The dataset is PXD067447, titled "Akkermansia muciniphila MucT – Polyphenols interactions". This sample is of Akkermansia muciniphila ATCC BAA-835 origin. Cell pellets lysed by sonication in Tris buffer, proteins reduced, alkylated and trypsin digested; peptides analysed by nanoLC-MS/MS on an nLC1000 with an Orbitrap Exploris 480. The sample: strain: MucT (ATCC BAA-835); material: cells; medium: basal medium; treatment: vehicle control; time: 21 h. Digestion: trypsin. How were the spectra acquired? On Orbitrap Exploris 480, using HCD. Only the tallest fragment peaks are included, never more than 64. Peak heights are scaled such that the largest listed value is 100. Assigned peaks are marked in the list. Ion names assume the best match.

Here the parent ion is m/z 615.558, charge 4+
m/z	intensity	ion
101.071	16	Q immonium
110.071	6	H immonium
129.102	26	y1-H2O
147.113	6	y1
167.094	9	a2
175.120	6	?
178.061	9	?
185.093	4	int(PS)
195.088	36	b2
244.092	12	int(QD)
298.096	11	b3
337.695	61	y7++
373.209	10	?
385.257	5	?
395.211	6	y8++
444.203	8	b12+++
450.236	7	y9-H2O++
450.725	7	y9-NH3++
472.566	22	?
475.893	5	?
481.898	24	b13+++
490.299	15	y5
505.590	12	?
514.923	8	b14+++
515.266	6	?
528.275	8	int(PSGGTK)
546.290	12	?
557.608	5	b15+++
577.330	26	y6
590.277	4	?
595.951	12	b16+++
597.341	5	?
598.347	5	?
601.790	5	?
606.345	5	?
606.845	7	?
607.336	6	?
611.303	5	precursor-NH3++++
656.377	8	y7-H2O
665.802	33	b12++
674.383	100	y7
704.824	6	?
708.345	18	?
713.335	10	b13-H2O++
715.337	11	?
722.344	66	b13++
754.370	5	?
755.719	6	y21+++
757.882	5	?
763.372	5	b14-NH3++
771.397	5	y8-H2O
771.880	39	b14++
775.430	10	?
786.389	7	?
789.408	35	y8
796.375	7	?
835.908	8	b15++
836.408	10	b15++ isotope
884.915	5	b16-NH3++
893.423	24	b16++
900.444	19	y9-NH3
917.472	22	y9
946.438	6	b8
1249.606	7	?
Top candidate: GHCSYNRKPSAELVQDPSGGTKK
ID confidence: 99%
Modified residues: none; Calculated mass: 2458.2023 Da; Matched intensity: 78%; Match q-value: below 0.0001; From protein: exo-alpha-sialidase (Amuc_1547, B2ULI1); Protein positions: 410-432; Protein's organism: Akkermansia muciniphila